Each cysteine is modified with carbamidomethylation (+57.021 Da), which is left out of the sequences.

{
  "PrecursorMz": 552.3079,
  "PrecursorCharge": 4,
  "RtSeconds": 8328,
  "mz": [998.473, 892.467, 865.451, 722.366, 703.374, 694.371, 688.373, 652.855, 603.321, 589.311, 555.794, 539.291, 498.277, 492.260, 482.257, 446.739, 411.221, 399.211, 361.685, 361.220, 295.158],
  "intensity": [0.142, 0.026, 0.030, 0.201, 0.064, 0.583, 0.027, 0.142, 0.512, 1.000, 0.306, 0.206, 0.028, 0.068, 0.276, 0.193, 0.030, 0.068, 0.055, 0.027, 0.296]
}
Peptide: ARLEQAHTGLQVTLVPMVSR
ID confidence: 0.90
Alternative assignments: none close
Modifications: none
Formula: C95H164N30O28S
Precursor error: -1.2 ppm
Bond coverage: 8 of 19
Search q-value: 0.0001
Protein match: Porphobilinogen deaminase (hemC, Q88RE5)
Location: 25-44
Precursor neutral mass: 2205.202 Da
Ions assigned: y5^2 at 295.158 | y3 at 361.220 | y4 at 492.260 | b10^2 at 539.291 | y5 at 589.311 | b11^2 at 603.321 | b12^2 at 652.855 | y6 at 688.373 | b13-H2O^2 at 694.371 | b13^2 at 703.374
Apparently also in the isolation window: GKLQPTEEDVFAAVSHVHSR [z=4] - y3 at 399.211 | y4 at 498.277 | y6 at 722.366 | y8 at 892.467 | b9 at 998.473

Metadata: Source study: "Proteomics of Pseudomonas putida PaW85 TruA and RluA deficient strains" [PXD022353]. Organism of origin: Pseudomonas putida KT2440. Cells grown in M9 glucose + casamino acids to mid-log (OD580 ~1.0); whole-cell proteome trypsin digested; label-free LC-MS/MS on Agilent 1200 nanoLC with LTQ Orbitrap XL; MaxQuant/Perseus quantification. Experimental condition: strain: PaW85 (KT2440 isogenic); material: whole cells; genotype: wild type; medium: M9 glucose + casamino acids; time: mid-log phase. Protease for the digest: trypsin. Spectra were acquired on LTQ Orbitrap XL.